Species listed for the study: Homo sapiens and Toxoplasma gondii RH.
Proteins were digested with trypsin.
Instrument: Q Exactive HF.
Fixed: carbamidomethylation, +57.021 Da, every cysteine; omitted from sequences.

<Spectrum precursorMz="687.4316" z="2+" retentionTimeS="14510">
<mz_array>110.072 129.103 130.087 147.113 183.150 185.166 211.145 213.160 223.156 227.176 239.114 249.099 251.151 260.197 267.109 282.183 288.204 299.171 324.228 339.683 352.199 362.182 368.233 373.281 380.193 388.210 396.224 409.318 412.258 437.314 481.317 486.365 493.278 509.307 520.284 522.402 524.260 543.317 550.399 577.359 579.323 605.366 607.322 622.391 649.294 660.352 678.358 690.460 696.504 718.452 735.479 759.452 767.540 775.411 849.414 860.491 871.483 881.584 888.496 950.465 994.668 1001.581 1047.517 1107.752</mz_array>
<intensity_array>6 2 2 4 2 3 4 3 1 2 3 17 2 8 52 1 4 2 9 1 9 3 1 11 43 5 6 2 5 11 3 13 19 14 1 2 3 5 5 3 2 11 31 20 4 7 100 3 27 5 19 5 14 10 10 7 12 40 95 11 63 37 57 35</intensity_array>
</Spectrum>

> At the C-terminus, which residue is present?
Lysine, K.

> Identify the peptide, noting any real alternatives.
(+42.01)-SHLLNAPIILLK
Posterior probability: 99%
Other possibilities: none found

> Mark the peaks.
110.072 (Imm-H), 129.103 (y1-H2O+), 130.087 (y1-NH3+), 147.113 (y1+), 183.150 (int(PI-CO)), 211.145 (int(PI)), 223.156 (int(HL-CO)), 227.176 (int(LL)), 239.114 (a2+), 249.099 (b2-H2O+), 251.151 (int(HL)), 260.197 (y2+), 267.109 (b2+), 282.183 (int(API)), 299.171 (int(LNA)), 324.228 (int(PII)), 339.683 (b6++), 352.199 (a3+), 362.182 (b3-H2O+), 373.281 (y3+), 380.193 (b3+), 388.210 (b7++), 396.224 (int(LNAP)), 412.258 (int(LLNA)), 437.314 (int(PIIL)), 486.365 (y4+), 493.278 (b4+), 550.399 (int(PIILL)), 579.323 (a5+), 607.322 (b5+), 660.352 (b6-H2O+), 678.358 (b6+), 696.504 (y6+), 767.540 (y7+), 775.411 (b7+), 881.584 (y8+), 888.496 (b8+), 994.668 (y9+), 1001.581 (b9+), 1107.752 (y10+)
Probably mixed in: LVLPTSLMDDLR (2+, m/z 686.88): 213.160 (b2+), 288.204 (y2+), 649.294 (y5+), 849.414 (y7+), 950.465 (y8+), 1047.517 (y9+)